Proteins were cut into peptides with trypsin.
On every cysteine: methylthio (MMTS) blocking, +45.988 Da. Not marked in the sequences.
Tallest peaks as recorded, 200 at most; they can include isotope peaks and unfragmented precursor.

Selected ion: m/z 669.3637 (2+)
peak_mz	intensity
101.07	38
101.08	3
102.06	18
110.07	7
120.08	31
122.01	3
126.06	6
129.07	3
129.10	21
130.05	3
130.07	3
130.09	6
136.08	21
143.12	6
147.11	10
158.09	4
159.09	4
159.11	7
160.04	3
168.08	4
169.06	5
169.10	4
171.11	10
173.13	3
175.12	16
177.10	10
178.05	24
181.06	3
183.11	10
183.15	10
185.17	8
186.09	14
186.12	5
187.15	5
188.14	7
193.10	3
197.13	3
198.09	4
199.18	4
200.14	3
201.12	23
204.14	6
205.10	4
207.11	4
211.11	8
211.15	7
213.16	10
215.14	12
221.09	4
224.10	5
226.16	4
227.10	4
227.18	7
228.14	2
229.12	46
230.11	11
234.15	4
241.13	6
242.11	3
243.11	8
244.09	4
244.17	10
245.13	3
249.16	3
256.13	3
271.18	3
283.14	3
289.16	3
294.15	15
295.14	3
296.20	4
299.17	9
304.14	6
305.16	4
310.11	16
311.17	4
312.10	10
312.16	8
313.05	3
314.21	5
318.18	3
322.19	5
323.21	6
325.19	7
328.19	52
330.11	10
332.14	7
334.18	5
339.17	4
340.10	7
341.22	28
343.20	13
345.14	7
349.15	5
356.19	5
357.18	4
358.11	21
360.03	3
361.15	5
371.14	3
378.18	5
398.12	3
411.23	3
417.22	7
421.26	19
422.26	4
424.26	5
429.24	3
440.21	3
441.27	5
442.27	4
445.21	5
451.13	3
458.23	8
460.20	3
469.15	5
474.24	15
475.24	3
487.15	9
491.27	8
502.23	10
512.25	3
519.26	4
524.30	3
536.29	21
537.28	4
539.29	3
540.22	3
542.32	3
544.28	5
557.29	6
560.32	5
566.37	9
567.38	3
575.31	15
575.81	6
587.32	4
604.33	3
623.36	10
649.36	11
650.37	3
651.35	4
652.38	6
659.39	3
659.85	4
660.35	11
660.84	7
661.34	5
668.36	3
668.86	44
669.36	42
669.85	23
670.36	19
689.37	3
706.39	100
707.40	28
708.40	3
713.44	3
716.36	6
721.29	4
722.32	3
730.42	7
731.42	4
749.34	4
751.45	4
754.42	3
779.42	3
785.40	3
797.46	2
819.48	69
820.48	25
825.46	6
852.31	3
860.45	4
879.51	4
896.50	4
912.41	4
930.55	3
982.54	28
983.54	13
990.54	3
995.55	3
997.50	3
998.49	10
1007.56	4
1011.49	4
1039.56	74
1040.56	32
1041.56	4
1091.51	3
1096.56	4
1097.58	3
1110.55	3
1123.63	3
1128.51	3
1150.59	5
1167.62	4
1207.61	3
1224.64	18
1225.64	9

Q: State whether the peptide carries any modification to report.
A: No, none.

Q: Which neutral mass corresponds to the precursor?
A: 1336.713 Da, where the mass equals 2 times (m/z − 1.00728).

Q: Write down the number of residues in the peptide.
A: Residue count: 12.

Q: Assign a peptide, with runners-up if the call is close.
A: LGQGYLGIDVFR - 0.99

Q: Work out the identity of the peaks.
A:
101.07 → Q immonium
120.08 → F immonium
136.08 → Y immonium
143.12 → a2
158.09 → y1-NH3
171.11 → b2
175.12 → y1
243.11 → GQG internal
271.18 → a3
299.17 → b3
305.16 → y2-NH3
322.19 → y2
328.19 → IDV internal
334.18 → GYL internal
339.17 → b4-NH3
349.15 → QGY internal
356.19 → b4
421.26 → y3
422.26 → y3 M+1
491.27 → a5
502.23 → b5-NH3
519.26 → b5
536.29 → y4
575.31 → y10-H2O 2+
575.81 → y10-H2O 2+ M+1
649.36 → y5
650.37 → y5 M+1
689.37 → b7
706.39 → y6
707.40 → y6 M+1
708.40 → y6 M+2
819.48 → y7
820.48 → y7 M+1
982.54 → y8
983.54 → y8 M+1
1039.56 → y9
1040.56 → y9 M+1
1041.56 → y9 M+2
1150.59 → y10-NH3
1167.62 → y10
1207.61 → y11-NH3
1224.64 → y11
1225.64 → y11 M+1

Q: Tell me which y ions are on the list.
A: y1, y2, y3, y4, y5, y6, y7, y8, y9, y10 and y11.

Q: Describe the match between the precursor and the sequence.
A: The mass error is -0.8 ppm, as the calculated m/z is 669.3642.